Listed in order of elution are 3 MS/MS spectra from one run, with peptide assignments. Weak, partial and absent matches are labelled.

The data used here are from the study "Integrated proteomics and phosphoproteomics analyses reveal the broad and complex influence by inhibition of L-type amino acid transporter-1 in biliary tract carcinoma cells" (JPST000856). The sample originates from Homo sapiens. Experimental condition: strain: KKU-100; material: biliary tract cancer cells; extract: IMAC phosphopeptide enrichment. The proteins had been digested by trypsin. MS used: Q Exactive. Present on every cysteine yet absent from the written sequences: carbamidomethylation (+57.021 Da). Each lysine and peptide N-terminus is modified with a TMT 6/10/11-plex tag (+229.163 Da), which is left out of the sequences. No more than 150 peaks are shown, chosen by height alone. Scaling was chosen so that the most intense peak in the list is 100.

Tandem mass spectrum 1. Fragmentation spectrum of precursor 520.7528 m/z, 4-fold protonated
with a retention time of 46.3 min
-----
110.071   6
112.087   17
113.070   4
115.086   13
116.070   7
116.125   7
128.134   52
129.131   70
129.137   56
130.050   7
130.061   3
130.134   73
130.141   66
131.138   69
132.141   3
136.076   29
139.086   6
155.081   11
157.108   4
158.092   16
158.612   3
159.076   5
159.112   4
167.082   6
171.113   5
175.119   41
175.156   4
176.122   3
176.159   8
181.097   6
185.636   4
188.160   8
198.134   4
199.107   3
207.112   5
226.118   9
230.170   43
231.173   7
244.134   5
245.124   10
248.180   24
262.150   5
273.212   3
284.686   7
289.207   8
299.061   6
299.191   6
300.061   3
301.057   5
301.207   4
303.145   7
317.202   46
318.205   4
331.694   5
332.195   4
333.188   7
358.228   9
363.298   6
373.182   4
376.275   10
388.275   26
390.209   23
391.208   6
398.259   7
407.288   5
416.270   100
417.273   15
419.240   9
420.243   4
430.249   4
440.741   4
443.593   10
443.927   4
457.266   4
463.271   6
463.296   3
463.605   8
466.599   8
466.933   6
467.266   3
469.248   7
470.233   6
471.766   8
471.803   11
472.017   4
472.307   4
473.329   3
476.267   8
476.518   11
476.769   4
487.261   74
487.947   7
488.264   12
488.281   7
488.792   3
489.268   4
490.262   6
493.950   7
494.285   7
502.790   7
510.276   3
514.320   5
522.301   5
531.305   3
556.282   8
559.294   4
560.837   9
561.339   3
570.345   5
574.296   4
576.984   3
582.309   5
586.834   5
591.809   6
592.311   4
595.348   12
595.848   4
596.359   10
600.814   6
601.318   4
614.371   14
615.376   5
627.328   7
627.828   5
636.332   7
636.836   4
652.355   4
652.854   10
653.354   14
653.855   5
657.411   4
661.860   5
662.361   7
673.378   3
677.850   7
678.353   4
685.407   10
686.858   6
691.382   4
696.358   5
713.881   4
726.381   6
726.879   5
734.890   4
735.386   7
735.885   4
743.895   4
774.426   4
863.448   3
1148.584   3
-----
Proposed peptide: SVPTAYRVS[+79.9663]RS[+79.9663]PGASR
Estimated probability: 75%
Close rivals: SVPTAY[+79.9663]RVSRS[+79.9663]PGASR, probability 20%
The fragments leave the site open.
Interpreted peaks (top candidate):
m/z 112.087: Imm-R-NH3
m/z 128.134: tag reporter
m/z 129.131: tag reporter
m/z 129.137: tag reporter
m/z 130.134: tag reporter
m/z 130.141: tag reporter
m/z 131.138: tag reporter
m/z 132.141: tag reporter+i
m/z 136.076: Imm-Y
m/z 155.081: int PG
m/z 157.108: y1-H2O
m/z 158.092: y1-NH3
m/z 159.076: int AS
m/z 171.113: int PT-CO
m/z 175.119: y1
m/z 176.122: y1+i
m/z 181.097: int PT-H2O
m/z 199.107: int PT
m/z 226.118: int PGA
m/z 230.170: cleaved tag
m/z 231.173: cleaved tag+i
m/z 244.134: y5(2+)
m/z 245.124: y2-NH3
m/z 262.150: y2
m/z 289.207: a1
m/z 317.202: b1
m/z 318.205: b1+i
m/z 333.188: y3
m/z 373.182: y4-NH3
m/z 388.275: a2
m/z 390.209: y4
m/z 391.208: int AYR
m/z 398.259: b2-H2O
m/z 416.270: b2
m/z 417.273: b2+i
m/z 419.240: int YRV
m/z 420.243: int YRV+i
m/z 469.248: y5-H2O
m/z 470.233: y5-NH3
m/z 487.261: y5
m/z 488.264: y5+i
m/z 489.268: y5+2i
m/z 502.790: b7(2+)
m/z 556.282: y6-H3PO4
m/z 586.834: b9-H3PO4(2+)
m/z 596.359: b4-H2O
m/z 614.371: b4
m/z 615.376: b4+i
m/z 657.411: a5
m/z 685.407: b5

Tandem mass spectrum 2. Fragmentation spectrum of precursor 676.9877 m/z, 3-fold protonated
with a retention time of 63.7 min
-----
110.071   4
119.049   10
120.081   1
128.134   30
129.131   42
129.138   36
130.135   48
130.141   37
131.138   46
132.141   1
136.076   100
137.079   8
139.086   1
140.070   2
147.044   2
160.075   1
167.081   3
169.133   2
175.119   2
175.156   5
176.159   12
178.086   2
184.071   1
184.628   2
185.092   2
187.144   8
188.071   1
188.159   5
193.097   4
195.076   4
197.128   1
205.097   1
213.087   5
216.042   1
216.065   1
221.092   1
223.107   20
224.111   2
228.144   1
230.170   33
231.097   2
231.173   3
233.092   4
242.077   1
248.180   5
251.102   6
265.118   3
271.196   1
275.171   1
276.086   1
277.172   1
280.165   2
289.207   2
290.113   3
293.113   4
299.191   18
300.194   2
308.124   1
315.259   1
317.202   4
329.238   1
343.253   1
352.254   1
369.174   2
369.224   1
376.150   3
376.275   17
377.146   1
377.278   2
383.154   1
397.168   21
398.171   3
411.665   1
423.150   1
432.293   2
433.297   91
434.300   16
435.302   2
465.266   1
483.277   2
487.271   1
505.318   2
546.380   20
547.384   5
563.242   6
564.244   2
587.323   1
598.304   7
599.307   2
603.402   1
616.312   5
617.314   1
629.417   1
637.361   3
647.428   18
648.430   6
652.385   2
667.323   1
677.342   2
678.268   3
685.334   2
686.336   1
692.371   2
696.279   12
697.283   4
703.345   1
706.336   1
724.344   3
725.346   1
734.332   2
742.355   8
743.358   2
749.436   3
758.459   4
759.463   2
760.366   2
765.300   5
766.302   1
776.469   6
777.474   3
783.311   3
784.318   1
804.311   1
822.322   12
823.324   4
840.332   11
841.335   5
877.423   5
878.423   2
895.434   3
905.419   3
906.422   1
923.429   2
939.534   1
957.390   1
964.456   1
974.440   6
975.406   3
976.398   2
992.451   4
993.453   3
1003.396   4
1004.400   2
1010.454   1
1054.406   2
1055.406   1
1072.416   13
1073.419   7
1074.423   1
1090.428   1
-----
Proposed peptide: S[+79.9663]PSDSGYSYETIGK
Estimated probability: 95%
Interpreted peaks:
m/z 128.134: tag reporter
m/z 129.131: tag reporter
m/z 129.138: tag reporter
m/z 130.135: tag reporter
m/z 130.141: tag reporter
m/z 131.138: tag reporter
m/z 132.141: tag reporter+i
m/z 136.076: Imm-Y
m/z 137.079: Imm-Y+i
m/z 167.081: int PS-H2O
m/z 185.092: int PS
m/z 193.097: int GY-CO
m/z 213.087: int ET-H2O
m/z 221.092: int GY
m/z 223.107: int YS-CO
m/z 224.111: int YS-CO+i
m/z 230.170: cleaved tag
m/z 231.097: int ET
m/z 231.173: cleaved tag+i
m/z 233.092: int YS-H2O
m/z 251.102: int YS
m/z 265.118: int YE-CO
m/z 290.113: int SGY-H2O
m/z 293.113: int YE
m/z 308.124: int SGY
m/z 369.174: a1
m/z 376.275: y1
m/z 377.278: y1+i
m/z 397.168: b1
m/z 398.171: b1+i
m/z 423.150: int DSGY
m/z 433.297: y2
m/z 434.300: y2+i
m/z 435.302: y2+2i
m/z 483.277: b3-H3PO4
m/z 546.380: y3
m/z 547.384: y3+i
m/z 563.242: b3-H2O
m/z 564.244: b3-H2O+i
m/z 598.304: b4-H3PO4
m/z 599.307: b4-H3PO4+i
m/z 629.417: y4-H2O
m/z 647.428: y4
m/z 648.430: y4+i
m/z 685.334: b5-H3PO4
m/z 686.336: b5-H3PO4+i
m/z 696.279: b4
m/z 697.283: b4+i
m/z 742.355: b6-H3PO4
m/z 743.358: b6-H3PO4+i
m/z 758.459: y5-H2O
m/z 759.463: y5-H2O+i
m/z 765.300: b5-H2O
m/z 766.302: b5-H2O+i
m/z 776.469: y5
m/z 777.474: y5+i
m/z 783.311: b5
m/z 784.318: b5+i
m/z 822.322: b6-H2O
m/z 823.324: b6-H2O+i
m/z 840.332: b6
m/z 841.335: b6+i
m/z 905.419: b7-H3PO4
m/z 906.422: b7-H3PO4+i
m/z 939.534: y6
m/z 975.406: a7
m/z 992.451: b8-H3PO4
m/z 993.453: b8-H3PO4+i
m/z 1003.396: b7
m/z 1004.400: b7+i
m/z 1072.416: b8-H2O
m/z 1073.419: b8-H2O+i
m/z 1074.423: b8-H2O+2i
m/z 1090.428: b8

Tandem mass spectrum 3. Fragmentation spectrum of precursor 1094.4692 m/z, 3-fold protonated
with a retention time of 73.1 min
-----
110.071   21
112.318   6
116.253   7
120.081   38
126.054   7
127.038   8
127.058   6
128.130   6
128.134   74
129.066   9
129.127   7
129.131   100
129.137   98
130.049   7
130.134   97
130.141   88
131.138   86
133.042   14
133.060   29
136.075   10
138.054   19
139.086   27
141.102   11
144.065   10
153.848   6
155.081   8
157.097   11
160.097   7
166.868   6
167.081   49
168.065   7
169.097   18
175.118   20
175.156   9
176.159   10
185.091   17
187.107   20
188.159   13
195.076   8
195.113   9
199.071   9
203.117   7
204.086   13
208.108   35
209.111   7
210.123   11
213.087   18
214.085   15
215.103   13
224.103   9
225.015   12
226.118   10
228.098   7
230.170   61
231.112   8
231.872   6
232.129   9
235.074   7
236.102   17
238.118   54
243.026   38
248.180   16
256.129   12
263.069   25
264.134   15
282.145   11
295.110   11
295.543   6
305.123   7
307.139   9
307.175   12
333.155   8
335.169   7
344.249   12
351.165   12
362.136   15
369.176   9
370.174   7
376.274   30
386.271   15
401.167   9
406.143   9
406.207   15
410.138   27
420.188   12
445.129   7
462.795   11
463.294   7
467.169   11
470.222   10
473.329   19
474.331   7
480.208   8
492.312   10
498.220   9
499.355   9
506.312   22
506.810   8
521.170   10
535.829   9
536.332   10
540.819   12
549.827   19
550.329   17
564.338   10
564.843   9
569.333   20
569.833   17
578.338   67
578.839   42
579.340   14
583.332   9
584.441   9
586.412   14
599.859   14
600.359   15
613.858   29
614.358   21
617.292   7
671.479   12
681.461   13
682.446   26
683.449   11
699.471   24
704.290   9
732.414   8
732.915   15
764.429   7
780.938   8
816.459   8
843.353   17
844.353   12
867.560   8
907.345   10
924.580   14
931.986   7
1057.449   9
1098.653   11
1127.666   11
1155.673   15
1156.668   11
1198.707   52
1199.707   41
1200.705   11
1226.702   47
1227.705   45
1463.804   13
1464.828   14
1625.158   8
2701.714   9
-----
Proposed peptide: RLLSPAGSSGAPAS[+79.9663]PACSS[+79.9663]PPSSEFM[+15.9949]DVN
Estimated probability: 45%
Close rivals: RLLSPAGSSGAPAS[+79.9663]PACSSPPSS[+79.9663]EFM[+15.9949]DVN, probability 20%; RLLSPAGSSGAPAS[+79.9663]PACSSPPS[+79.9663]SEFM[+15.9949]DVN, probability 15%; RLLSPAGSSGAPAS[+79.9663]PACS[+79.9663]SPPSSEFM[+15.9949]DVN, probability 5%
The fragments leave the site open.
Interpreted peaks (top candidate):
m/z 120.081: Imm-F
m/z 128.130: tag reporter
m/z 128.134: tag reporter
m/z 129.127: tag reporter
m/z 129.131: tag reporter
m/z 129.137: tag reporter
m/z 130.134: tag reporter
m/z 130.141: tag reporter
m/z 131.138: tag reporter
m/z 133.042: Imm-C(cam)
m/z 133.060: y1
m/z 215.103: y2-NH3
m/z 226.118: int PAG
m/z 230.170: cleaved tag
m/z 232.129: y2
m/z 238.118: int SPA-H2O
m/z 256.129: int SPA
m/z 264.134: int PPS-H2O
m/z 282.145: int PPS
m/z 362.136: int M[+15.9949]DV
m/z 369.176: int PPSS
m/z 386.271: b1
m/z 401.167: int PSSE
m/z 410.138: int FM[+15.9949]D
m/z 462.795: b7(2+)
m/z 463.294: b7(2+)+i
m/z 498.220: int PPSSE
m/z 499.355: b2
m/z 506.312: b8(2+)
m/z 506.810: b8(2+)+i
m/z 540.819: b9-H2O(2+)
m/z 549.827: b9(2+)
m/z 550.329: b9(2+)+i
m/z 569.333: b10-H2O(2+)
m/z 569.833: b10-H2O(2+)+i
m/z 578.338: b10(2+)
m/z 578.839: b10(2+)+i
m/z 579.340: b10(2+)+2i
m/z 584.441: a3
m/z 613.858: b11(2+)
m/z 614.358: b11(2+)+i
m/z 671.479: a4
m/z 681.461: b4-H2O
m/z 682.446: b4-NH3
m/z 683.449: b4-NH3+i
m/z 699.471: b4
m/z 732.414: b14-H3PO4(2+)
m/z 780.938: b15-H3PO4(2+)
m/z 816.459: b16-H3PO4(2+)
m/z 867.560: b6
m/z 924.580: b7
m/z 1098.653: b9
m/z 1127.666: a10
m/z 1155.673: b10
m/z 1156.668: b10+i
m/z 1198.707: a11
m/z 1199.707: a11+i
m/z 1200.705: a11+2i
m/z 1226.702: b11
m/z 1227.705: b11+i
m/z 1463.804: b14-H3PO4